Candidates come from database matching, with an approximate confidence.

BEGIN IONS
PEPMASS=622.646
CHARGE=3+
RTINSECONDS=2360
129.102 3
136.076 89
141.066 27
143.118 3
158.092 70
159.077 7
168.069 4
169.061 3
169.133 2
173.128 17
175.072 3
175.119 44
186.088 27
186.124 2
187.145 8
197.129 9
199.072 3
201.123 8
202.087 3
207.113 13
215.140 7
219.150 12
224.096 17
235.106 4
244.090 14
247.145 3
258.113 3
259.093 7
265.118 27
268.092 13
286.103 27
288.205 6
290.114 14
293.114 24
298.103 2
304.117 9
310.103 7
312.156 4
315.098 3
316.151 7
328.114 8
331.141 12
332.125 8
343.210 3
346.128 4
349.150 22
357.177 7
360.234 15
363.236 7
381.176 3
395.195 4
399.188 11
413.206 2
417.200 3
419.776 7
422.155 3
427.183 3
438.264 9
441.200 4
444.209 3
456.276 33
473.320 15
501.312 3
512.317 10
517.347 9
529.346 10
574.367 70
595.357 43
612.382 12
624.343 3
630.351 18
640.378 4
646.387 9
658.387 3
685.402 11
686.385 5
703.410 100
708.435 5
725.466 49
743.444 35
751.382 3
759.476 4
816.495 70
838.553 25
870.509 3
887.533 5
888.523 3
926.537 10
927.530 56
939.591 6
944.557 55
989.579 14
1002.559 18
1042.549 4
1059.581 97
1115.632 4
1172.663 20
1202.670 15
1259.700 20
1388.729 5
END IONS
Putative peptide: NAYEESLDQLETLK[+57.0215]R 0.90
Modified residues: carbamidomethylation on K14
Molecular formula: C79H128N22O30
Theoretical neutral mass: 1864.9167 Da
Matched intensity: 63%
Measured neutral mass: 1864.916 Da
Order not shown by the fragments: N1-A2
Fragment ions:
y1 175.119
y2 360.234
y3 473.320
y4 574.367
y5 703.410
y6 816.495
y7 944.557
y8 1059.581
y9 1172.663
y10 1259.700
y10^2+ 630.351
y11 1388.729
b2 186.088
b3 349.150
y2-NH3 343.210
y5-H2O 685.402
y5-NH3 686.385
y7-H2O 926.537
y7-NH3 927.530
y8-NH3 1042.549
b2-NH3 169.061
b3-H2O 331.141
b3-NH3 332.125
a2 158.092
int. SL-CO 173.128
int. TL-CO 187.145
int. TL-H2O 197.129
int. SL 201.123
int. AY-CO 207.113
int. TL 215.140
int. AY 235.106
int. EE 259.093
int. YE-CO 265.118
int. YE 293.114
int. SLD 316.151
int. LDQ 357.177
int. YEE 422.155
int. SLDQ 444.209
imm Y 136.076

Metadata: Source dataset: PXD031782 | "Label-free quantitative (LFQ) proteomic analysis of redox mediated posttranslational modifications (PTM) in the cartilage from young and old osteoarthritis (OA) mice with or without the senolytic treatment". This sample is of Mus musculus origin. Conditions of this sample: strain: C57BL/6; material: knee joint cartilage; health: osteoarthritis (anterior cruciate ligament transection). Enzyme used for proteolysis: trypsin. MS instrument: Q Exactive HF.